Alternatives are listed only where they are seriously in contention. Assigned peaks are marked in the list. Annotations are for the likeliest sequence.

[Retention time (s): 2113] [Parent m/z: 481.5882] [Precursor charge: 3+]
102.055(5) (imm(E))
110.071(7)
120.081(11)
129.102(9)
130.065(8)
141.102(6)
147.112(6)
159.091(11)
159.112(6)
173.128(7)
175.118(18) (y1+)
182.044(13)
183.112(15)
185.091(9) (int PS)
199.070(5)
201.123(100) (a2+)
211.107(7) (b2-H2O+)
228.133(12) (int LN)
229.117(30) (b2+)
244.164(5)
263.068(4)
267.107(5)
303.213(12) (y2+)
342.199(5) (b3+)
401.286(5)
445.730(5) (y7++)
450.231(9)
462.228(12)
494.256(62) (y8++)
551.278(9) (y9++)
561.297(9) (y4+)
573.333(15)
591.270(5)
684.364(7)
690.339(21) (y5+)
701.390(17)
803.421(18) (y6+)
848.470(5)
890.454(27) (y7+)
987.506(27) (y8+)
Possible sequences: {"DLLNPSLEEEKR": "very high, 99%"}
Chemical formula: C61H103N17O23
Error: +1.0 ppm
Explained intensity: 66%
Backbone bonds with an ion: 9 of 11
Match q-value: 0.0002
Protein: 40S ribosomal protein S27 (LOC116298930, A0A6P8ICE8)
Order not fixed by the main ion series: D1-L2

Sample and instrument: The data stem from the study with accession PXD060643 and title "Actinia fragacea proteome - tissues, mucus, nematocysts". Sample origin: Actinia fragacea. Proteolysis was carried out with trypsin. The mass spectrometer was Q Exactive HF.